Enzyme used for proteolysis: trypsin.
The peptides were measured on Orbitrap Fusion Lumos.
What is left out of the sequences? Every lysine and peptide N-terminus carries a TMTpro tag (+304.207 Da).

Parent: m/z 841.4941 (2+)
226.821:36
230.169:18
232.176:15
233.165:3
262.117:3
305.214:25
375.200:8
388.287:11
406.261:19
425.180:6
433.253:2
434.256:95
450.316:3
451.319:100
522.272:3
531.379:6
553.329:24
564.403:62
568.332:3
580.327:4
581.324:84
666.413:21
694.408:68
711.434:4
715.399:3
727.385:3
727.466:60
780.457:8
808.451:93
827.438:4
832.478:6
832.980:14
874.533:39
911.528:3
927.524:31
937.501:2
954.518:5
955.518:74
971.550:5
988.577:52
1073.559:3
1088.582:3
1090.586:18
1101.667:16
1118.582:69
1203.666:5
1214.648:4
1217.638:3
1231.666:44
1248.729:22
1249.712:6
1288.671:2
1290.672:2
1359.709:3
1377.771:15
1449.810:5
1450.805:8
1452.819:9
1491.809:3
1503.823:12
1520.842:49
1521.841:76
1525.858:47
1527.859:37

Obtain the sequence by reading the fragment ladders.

Precursor at m/z 841.4941 and 2+, hence neutral mass 1680.974 Da.

The y series is read from the C-terminus and starts from water plus a proton (19.018):
y1 451.319: +432.301 = K(+304.21)
y2 564.403: +113.084 = L/I
y3 727.466: +163.063 = Y
y4 874.533: +147.067 = F
y5 988.577: +114.044 = N
y6 1101.667: +113.090 = L/I
y7 1248.729: +147.062 = F
From the last y ion to the intact peptide (MH+): 433.25 = E with the terminal +304.21

b ladder (N-terminus first), start = proton (1.007):
b1 434.256: +433.249 = E with the terminal +304.21
b2 581.324: +147.068 = F
b3 694.408: +113.084 = L/I
b4 808.451: +114.043 = N
b5 955.518: +147.067 = F
b6 1118.582: +163.064 = Y
b7 1231.666: +113.084 = L/I
Going from the last b ion to the whole peptide (MH+ minus water): 432.30 = K(+304.21)

Peptide matched to the spectrum: EFINFYLK, computed mass 1680.974 Da. The mass differences alone cannot distinguish L from I.

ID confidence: very strong
Ions assigned: y1 451.319 | y2 564.403 | y3 727.466 | y4 874.533 | y5 988.577 | y6 1101.667 | y7 1248.729 | b1 434.256 | b2 581.324 | b3 694.408 | b4 808.451 | b5 955.518 | b6 1118.582 | b7 1231.666 | y5-17 971.550 | b5-18 937.501 | b7-17 1214.648 | a1 406.261 | a2 553.329 | a3 666.413 | a4 780.457 | a5 927.524 | a6 1090.586 | a7 1203.666 | precursor-17^2 832.980 | int. NF 262.117 | int. FIN 375.200 | int. NFY 425.180 | int. FINF 522.272 | cleaved tag 305.214